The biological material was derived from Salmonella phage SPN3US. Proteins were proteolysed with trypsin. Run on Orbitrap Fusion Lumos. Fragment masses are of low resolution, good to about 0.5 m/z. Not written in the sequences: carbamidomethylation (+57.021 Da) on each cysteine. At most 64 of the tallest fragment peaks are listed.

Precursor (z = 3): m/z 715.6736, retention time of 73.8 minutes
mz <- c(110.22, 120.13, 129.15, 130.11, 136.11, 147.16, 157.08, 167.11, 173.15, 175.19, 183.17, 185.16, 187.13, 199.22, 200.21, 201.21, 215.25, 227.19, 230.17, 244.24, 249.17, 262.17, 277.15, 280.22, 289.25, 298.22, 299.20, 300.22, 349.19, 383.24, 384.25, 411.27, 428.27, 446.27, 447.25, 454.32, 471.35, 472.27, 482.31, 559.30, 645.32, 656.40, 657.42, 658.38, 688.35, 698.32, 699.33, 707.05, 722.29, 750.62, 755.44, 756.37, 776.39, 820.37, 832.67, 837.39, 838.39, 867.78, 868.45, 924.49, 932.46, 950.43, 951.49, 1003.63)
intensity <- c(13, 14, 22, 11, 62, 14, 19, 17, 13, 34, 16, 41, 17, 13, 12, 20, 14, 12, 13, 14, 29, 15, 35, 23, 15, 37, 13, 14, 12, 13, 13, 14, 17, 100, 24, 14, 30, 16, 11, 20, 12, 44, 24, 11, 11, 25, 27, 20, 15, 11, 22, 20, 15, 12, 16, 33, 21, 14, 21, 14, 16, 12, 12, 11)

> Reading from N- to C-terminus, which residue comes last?
It is lysine (K).

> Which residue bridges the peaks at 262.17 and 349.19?
A difference of 87.02 is observed; it matches serine (S), residue mass 87.03.

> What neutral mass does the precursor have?
By the relation M = (m/z − 1.00728) × 3, M is 2143.999 Da.

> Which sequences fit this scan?
YLTQAGEGVM[Oxidation]ELDYLPSDK
Certainty: secure, 99%

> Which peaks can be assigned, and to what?
129.15 -> y1-18; 136.11 -> Imm-Y; 147.16 -> y1; 175.19 -> y3^2; 249.17 -> a2; 262.17 -> y2; 277.15 -> b2; 349.19 -> y3; 428.27 -> y4-18; 446.27 -> y4; 447.25 -> y4+i; 559.30 -> y5; 722.29 -> y6; 820.37 -> b8 or y15^2; 837.39 -> y7; 838.39 -> y7+i; 932.46 -> y8-18; 950.43 -> y8

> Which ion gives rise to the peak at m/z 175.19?
The m/z 175.19 peak is y3^2, meaning the last 3 residues (SDK), charge 2+.

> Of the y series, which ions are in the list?
y1, y2, y3, y4, y5, y6, y7 and y8.